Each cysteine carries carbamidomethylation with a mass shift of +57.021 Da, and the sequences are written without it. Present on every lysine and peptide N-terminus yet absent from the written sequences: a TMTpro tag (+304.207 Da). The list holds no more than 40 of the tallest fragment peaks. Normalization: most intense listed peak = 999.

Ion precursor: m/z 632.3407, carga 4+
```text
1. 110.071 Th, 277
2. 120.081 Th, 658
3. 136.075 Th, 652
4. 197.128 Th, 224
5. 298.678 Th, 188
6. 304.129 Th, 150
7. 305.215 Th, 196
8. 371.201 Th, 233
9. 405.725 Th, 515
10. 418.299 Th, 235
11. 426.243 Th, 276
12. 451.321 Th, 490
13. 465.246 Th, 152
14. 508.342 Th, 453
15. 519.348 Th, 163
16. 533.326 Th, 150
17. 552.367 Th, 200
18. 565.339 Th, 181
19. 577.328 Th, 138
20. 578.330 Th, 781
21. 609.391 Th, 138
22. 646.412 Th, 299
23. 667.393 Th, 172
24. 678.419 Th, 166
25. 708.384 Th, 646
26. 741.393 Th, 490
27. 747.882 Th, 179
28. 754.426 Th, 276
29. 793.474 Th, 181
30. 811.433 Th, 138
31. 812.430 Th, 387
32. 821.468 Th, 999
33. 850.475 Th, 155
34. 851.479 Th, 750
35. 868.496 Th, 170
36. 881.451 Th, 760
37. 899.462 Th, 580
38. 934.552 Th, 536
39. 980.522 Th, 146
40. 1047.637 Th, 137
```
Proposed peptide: GPHVDVSGPDIDIEGPEGK, toss-up
Interpreted peaks:
- 451.321: y1
- 508.342: y2
- 298.678: b3(2+)
- 405.725: b5(2+)
- 578.330: b3-H2O
- 110.071: imm H
- 305.215: whole tag

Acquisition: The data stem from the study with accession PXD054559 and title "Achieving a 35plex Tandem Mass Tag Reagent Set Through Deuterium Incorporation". Origin (species): Homo sapiens. The sample: material: cells. The protease used was trypsin. Fragment ions were generated by HCD.